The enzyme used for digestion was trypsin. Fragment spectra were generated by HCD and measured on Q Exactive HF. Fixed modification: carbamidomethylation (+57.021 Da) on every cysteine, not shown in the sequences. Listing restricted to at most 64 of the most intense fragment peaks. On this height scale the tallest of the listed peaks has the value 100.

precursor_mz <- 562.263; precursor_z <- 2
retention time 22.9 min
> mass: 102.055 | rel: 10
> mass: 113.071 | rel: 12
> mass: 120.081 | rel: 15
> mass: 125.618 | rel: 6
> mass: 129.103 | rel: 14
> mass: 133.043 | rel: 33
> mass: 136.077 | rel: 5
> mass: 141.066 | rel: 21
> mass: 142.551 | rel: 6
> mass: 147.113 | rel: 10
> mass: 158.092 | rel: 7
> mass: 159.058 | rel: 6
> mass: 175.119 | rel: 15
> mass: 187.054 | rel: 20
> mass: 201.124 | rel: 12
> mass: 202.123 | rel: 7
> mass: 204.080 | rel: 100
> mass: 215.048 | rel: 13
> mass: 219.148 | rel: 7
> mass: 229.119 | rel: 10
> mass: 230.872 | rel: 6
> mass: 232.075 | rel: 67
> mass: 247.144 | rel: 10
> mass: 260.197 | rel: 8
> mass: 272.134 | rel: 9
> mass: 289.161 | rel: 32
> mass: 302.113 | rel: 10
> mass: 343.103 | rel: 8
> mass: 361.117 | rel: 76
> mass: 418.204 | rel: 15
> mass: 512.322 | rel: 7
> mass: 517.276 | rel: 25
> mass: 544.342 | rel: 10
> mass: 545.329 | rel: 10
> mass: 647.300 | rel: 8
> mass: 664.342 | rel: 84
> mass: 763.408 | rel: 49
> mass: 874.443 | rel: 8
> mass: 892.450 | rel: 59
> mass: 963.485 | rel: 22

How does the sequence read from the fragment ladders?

Since the precursor at m/z 562.263 has charge 2+, its neutral mass is 1122.511 Da.

The y ions, taken from the C-terminus, build up from water plus a proton (19.018):
y1 175.119: +156.101 = R
y2 289.161: +114.042 = N
y3 418.204: +129.043 = E
y4 517.276: +99.072 = V
y5 664.342: +147.066 = F
y6 763.408: +99.066 = V
y7 892.450: +129.042 = E
y8 963.485: +71.035 = A
Beyond the last y ion, up to the whole peptide (MH+): 160.03 = C(+57.02)

Here is the b series, read from the N-terminus and starting from a proton (1.007):
b2 232.075: +231.068 = possibly A + C(+57.02)
b3 361.117: +129.042 = E

Answer: the peptide is CAEVFVENR, with calculated mass 1122.513 Da.

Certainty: 0.99
Assigned peaks: 175.119 y1, 289.161 y2, 418.204 y3, 517.276 y4, 664.342 y5, 763.408 y6, 892.450 y7, 963.485 y8, 232.075 b2, 361.117 b3, 158.092 y1-NH3, 272.134 y2-NH3, 874.443 y7-H2O, 343.103 b3-H2O, 133.043 a1, 204.080 a2, 201.124 int. EV-CO, 219.148 int. VF-CO, 229.119 int. EV, 247.144 int. VF, 102.055 imm E, 120.081 imm F